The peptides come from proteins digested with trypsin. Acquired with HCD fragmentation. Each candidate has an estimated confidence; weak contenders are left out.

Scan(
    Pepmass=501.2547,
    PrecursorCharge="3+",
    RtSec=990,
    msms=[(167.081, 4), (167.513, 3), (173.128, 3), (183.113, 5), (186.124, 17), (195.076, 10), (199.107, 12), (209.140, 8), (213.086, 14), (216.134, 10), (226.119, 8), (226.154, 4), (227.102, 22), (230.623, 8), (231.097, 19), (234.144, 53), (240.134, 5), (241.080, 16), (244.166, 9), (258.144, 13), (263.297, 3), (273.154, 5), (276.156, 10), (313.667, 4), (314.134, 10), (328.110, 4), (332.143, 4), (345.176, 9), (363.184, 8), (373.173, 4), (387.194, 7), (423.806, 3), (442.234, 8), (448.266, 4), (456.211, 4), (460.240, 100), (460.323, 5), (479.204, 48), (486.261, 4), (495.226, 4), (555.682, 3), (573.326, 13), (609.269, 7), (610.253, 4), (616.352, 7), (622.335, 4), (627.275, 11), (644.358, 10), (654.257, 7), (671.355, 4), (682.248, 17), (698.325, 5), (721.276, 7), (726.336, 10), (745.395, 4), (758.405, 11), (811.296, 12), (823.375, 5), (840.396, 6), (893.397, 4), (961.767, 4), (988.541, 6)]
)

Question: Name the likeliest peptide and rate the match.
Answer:
- EESGKNVNALPESK, almost certain

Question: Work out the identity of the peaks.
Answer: y2 (234.144) | y3 (363.184) | y4 (460.240) | y4++ (230.623) | y5 (573.326) | y6 (644.358) | y7 (758.405) | y9++ (486.261) | y12++ (622.335) | y2-H2O (216.134) | y3-H2O (345.176) | y4-H2O (442.234) | b2-H2O (241.080) | b3-H2O (328.110) | b6-H2O (627.275) | b7-H2O (726.336) | b9-H2O++ (456.211) | a2 (231.097) | int GK (186.124) | int PE-CO (199.107) | int PE (227.102) | int SGK (273.154) | int PES (314.134)

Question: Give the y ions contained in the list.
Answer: y2, y3, y4, y5, y6, y7, y9 and y12.

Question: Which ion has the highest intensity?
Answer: Assignment for m/z 460.240: y4, i.e. the last 4 residues (PESK), charge 1+.

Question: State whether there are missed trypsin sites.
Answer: Yes; the enzyme missed 1, after K5.